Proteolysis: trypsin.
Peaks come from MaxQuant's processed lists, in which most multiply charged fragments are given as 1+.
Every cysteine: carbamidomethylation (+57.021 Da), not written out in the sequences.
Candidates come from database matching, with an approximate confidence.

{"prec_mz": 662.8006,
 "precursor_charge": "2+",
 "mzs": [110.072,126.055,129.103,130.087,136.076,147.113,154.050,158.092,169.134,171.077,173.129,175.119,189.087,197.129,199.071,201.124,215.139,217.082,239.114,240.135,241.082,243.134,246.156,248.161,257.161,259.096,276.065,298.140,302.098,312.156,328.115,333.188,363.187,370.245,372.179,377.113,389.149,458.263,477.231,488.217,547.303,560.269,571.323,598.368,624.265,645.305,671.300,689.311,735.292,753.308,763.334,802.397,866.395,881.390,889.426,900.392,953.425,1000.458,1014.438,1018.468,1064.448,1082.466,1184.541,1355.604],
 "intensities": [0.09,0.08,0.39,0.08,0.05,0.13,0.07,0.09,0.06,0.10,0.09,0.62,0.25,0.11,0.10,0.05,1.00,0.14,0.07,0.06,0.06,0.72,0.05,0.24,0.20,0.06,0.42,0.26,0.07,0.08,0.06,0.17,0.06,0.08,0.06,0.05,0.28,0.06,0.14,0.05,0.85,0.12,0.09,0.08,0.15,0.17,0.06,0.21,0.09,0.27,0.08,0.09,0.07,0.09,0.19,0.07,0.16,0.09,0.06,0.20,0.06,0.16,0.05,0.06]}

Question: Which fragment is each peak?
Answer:
215.139: a2
243.134: b2
129.103: y1-H2O
753.308: y6
248.161: y2
689.311: y6-CH4SO
1018.468: y9-CH4SO
889.426: y8-CH4SO
1082.466: y9
953.425: y8
624.265: y5
477.231: y4
147.113: y1
560.269: y5-CH4SO
802.397: y7-CH4SO
735.292: y6-H2O
130.087: y1-NH3
866.395: y7
1064.448: y9-H2O
372.179: b3
363.187: y3
377.113: internal M(ox)ND

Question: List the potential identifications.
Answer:
  LEESIEM(ox)NDTK: secure

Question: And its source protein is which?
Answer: Uncharacterized protein LOC118275337 (LOC118275337, A0A9R0DDE1, Spodoptera frugiperda), residues 499 to 509; the same sequence is also encoded elsewhere (other genes: 1).

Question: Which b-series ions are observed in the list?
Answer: b2 and b3.